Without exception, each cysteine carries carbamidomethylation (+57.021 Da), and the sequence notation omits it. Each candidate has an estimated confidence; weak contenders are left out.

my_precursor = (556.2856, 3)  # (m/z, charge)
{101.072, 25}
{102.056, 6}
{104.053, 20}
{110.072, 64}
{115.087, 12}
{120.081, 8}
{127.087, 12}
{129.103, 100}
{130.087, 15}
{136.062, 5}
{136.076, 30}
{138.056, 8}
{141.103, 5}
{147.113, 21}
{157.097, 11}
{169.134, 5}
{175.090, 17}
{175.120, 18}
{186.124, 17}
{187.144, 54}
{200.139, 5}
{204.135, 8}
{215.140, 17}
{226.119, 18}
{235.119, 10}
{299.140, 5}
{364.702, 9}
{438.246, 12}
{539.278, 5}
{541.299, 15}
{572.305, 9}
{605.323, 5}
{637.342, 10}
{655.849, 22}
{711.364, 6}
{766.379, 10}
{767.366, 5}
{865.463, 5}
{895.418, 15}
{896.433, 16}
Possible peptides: {"MPQTQGAAPQASARPR": "fairly confident"}
Error: -1.2 ppm | Matched intensity: 17% | Bond coverage: 4 of 15 | From protein: Serine/threonine-protein kinase ste20 (stk-4, Q7RZD3) | Residues: 631-646 | Organism: Neurospora crassa | Order not fixed by the main ion series: M1-Q3, G6-P15
Peak identities: {"Imm-Q": 101.07, "Imm-M": 104.05, "y1": 175.12, "y11^2": 541.30, "y12^2": 605.32, "y13^2": 655.85, "y14-NH3^2": 711.36, "y8-NH3": 865.46}

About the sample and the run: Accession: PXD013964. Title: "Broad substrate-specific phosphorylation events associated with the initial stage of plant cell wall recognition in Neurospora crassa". Species: Neurospora crassa. Recorded for this sample: strain: FGSC 2489; genotype: wild type; medium: Vogel's salts, pre-grown on 2% sucrose; treatment: D-galacturonic acid + L-rhamnose; dose: 1 mM each; time: 2 minute. Proteolysis was carried out with trypsin. Mass spectrometer: Q Exactive.